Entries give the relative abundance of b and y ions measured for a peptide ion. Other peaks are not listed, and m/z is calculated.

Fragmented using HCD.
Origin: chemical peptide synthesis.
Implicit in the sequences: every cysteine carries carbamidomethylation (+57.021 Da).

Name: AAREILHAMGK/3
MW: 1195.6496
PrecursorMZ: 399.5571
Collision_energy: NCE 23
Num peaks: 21
147.113 90 y1
204.134 180 y2
271.158 40 b5 2+
272.139 569 y5 2+
327.700 10 b6 2+
328.681 40 y6 2+
335.175 190 y3
385.223 60 y7 2+
396.230 999 b7 2+
406.212 749 y4
428.225 80 b4
431.748 549 b8 2+
497.269 220 b9 2+
525.779 549 b10 2+
527.795 20 y9 2+
541.309 400 b5
543.271 390 y5
563.313 40 y10 2+
654.393 719 b6
656.355 50 y6
791.452 20 b7

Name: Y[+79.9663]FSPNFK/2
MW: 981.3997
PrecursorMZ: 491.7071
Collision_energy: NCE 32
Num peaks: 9
147.113 110 y1
253.142 30 y4 2+
294.181 220 y2
391.105 280 b2
408.224 140 y3
478.137 110 b3
505.277 619 y4
592.309 999 y5
739.377 140 y6

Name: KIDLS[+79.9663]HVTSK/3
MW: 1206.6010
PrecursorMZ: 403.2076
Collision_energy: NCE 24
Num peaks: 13
147.113 509 y1
217.634 55 y4 2+
234.145 309 y2
242.186 55 b2
286.164 164 y5 2+
335.193 963 y3
357.213 436 b3
369.663 73 y6 2+
387.681 109 b6 2+
434.261 999 y4
470.297 145 b4
540.260 472 y9 2+
571.320 127 y5

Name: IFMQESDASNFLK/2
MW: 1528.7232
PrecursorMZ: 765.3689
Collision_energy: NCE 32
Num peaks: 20
147.113 220 y1
260.197 160 y2
261.160 999 b2
392.200 100 b3
407.265 180 y3
521.308 120 y4
569.772 30 y10 2+
608.340 270 y5
635.293 30 y11 2+
649.301 20 b5
679.377 529 y6
794.404 240 y7
851.360 30 b7
881.436 569 y8
1010.479 669 y9
1123.472 30 b10
1138.537 340 y10
1269.578 539 y11
1270.541 170 b11
1416.646 80 y12

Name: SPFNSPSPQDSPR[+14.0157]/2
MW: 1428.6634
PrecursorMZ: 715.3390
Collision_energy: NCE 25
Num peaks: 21
185.092 90 b2
189.135 10 y1
286.187 50 y2
332.160 120 b3
373.219 190 y3
446.203 160 b4
449.225 90 y8 2+
492.741 50 y9 2+
533.235 360 b5
623.297 90 y11 2+
630.288 10 b6
671.823 150 y12 2+
713.358 190 y6
717.320 60 b7
800.390 70 y7
897.442 999 y8
984.474 300 y9
1057.458 70 b10
1098.517 220 y10
1144.491 10 b11
1245.586 100 y11

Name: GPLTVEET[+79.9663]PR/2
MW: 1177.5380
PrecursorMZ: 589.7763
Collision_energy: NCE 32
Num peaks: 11
155.081 749 b2
175.119 200 y1
268.166 220 b3
272.172 999 y2
369.213 140 b4
561.266 50 y9 2+
582.228 80 y4
711.271 260 y5
810.339 390 y6
911.387 649 y7
1024.471 240 y8

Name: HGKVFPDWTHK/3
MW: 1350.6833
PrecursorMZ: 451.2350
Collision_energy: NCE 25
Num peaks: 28
147.113 300 y1
195.088 120 b2
211.629 20 b4 2+
284.172 140 y2
285.163 559 b5 2+
286.153 50 y4 2+
323.183 120 b3
333.690 210 b6 2+
385.219 120 y3
391.203 420 b7 2+
392.193 999 y6 2+
422.251 150 b4
465.727 120 y7 2+
484.243 60 b8 2+
515.261 10 y8 2+
534.767 70 b9 2+
569.319 539 b5
571.299 350 y4
579.309 20 y9 2+
603.296 330 b10 2+
607.819 140 y10 2+
686.326 320 y5
781.399 60 b7
783.378 649 y6
930.447 40 y7
967.478 10 b8
1029.515 30 y8
1068.526 80 b9

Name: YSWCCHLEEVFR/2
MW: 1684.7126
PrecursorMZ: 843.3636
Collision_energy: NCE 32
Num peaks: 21
175.119 490 y1
251.103 200 b2
322.187 310 y2
421.256 340 y3
437.182 100 b3
465.246 110 y7 2+
545.261 120 y8 2+
550.298 400 y4
597.213 90 b4
625.276 699 y9 2+
633.239 80 b9 2+
679.341 909 y5
718.316 829 y10 2+
761.832 509 y11 2+
792.425 909 y6
894.302 150 b6
929.484 869 y7
1089.515 999 y8
1249.545 989 y9
1265.471 90 b9
1435.625 290 y10

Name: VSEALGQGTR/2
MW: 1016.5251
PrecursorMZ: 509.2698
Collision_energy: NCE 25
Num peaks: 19
175.119 30 y1
187.108 290 b2
276.167 20 y2
316.150 110 b3
316.180 40 y6 2+
333.188 170 y3
351.698 20 y7 2+
387.187 240 b4
416.220 100 y8 2+
459.736 120 y9 2+
461.247 100 y4
500.271 240 b5
518.268 999 y5
557.293 10 b6
631.352 400 y6
685.352 20 b7
702.389 340 y7
831.432 280 y8
918.464 200 y9

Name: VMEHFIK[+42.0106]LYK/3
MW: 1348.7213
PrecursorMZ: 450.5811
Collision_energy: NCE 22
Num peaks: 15
147.113 20 y1
231.116 40 b2
310.176 20 y2
423.260 20 y3
427.263 10 y6 2+
464.241 20 b7 2+
495.792 120 y7 2+
497.218 10 b4
560.313 350 y8 2+
593.366 50 y4
625.834 999 y9 2+
644.286 10 b5
706.450 30 y5
853.518 50 y6
990.577 10 y7

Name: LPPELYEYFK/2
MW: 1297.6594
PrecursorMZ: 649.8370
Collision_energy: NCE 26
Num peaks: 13
147.113 20 y1
211.144 190 b2
294.181 10 y2
437.239 10 b4
457.245 20 y3
544.769 150 y8 2+
586.287 10 y4
593.295 999 y9 2+
749.350 20 y5
862.435 30 y6
991.477 20 y7
1088.530 619 y8
1185.583 20 y9

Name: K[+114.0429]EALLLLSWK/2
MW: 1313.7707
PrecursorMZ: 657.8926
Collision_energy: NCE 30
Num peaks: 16
147.113 300 y1
333.192 410 y2
372.188 400 b2
420.224 699 y3
443.225 140 b3
533.308 300 y4
556.309 130 b4
646.392 270 y5
669.393 260 b5
759.476 330 y6
782.477 190 b6
872.560 350 y7
895.561 130 b7
943.598 999 y8
982.593 160 b8
1072.640 320 y9

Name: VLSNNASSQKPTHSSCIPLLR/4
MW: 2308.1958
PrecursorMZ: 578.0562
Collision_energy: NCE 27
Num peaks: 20
213.160 150 b2
249.674 20 y4 2+
498.340 80 y4
541.792 10 y9 2+
594.649 20 y16 3+
611.424 10 y5
632.663 50 y17 3+
640.843 60 y11 2+
670.678 80 y18 3+
674.674 20 b19 3+
699.688 999 y19 3+
704.890 30 y12 2+
737.383 210 y20 3+
771.455 20 y6
812.435 50 y14 2+
855.951 120 y15 2+
858.487 20 y7
891.470 50 y16 2+
945.519 20 y8
948.491 30 y17 2+